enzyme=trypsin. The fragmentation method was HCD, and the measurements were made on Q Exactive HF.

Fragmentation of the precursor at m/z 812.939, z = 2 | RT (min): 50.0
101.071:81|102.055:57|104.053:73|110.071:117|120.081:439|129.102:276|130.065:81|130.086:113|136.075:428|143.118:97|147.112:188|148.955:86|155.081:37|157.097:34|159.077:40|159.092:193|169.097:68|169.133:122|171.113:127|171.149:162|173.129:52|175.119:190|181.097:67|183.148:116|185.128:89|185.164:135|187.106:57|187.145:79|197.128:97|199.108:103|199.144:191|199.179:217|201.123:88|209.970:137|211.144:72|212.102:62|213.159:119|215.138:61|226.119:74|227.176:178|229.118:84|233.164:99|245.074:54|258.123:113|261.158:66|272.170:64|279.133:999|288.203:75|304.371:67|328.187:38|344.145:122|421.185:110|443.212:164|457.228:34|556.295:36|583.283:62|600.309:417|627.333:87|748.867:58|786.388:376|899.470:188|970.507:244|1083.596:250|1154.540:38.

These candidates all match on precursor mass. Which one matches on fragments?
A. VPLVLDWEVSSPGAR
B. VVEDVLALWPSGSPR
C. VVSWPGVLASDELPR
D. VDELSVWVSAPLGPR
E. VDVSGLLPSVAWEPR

B.

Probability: 0.99
Fragment matches:
y6	600.309
y7	786.388
y10	1083.596
y9	970.507
imm W	159.092
b2	199.144
y1	175.119
y8	899.470
b4	443.212
a2	171.149
internal VED	344.145
y2	272.170
y6-NH3	583.283
imm E	102.055
b3	328.187
internal EDVL	457.228